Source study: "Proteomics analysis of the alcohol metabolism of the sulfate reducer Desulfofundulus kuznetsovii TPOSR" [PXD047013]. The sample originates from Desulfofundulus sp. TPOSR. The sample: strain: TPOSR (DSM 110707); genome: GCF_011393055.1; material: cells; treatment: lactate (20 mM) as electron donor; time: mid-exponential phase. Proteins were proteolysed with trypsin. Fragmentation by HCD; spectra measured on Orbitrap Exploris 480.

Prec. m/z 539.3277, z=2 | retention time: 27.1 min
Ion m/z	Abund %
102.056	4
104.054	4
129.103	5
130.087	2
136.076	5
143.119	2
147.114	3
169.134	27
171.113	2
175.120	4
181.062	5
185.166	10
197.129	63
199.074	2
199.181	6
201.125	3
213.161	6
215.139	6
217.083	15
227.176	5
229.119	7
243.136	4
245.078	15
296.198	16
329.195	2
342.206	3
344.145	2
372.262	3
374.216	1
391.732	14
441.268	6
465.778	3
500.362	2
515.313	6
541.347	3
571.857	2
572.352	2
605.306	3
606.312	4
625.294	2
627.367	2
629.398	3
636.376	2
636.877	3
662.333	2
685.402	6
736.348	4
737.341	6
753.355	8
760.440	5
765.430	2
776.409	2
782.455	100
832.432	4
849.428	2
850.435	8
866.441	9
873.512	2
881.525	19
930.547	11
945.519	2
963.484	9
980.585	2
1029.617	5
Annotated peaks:
m/z 782.455: y8
m/z 197.129: b2
m/z 169.134: a2
m/z 881.525: y9
m/z 296.198: b3
m/z 391.732: y8^2
m/z 185.166: internal VL-CO
m/z 685.402: y7
m/z 441.268: y9^2
m/z 213.161: internal VL
m/z 175.120: y1
m/z 541.347: y5
m/z 980.585: y10
m/z 765.430: y8-NH3
Candidates:
#1 PVVPGSPGVLR, probability 0.99
Modifications: none
Elemental formula: C49H84N14O13
Error: +6.1 ppm
Matched intensity: 56%
From protein: Biotin carboxylase (SAMN02745219_01776, A0A1M6GLE0)
Observed mass: 1076.641 Da
Residues the ladder does not order: G5-S6, P7-L10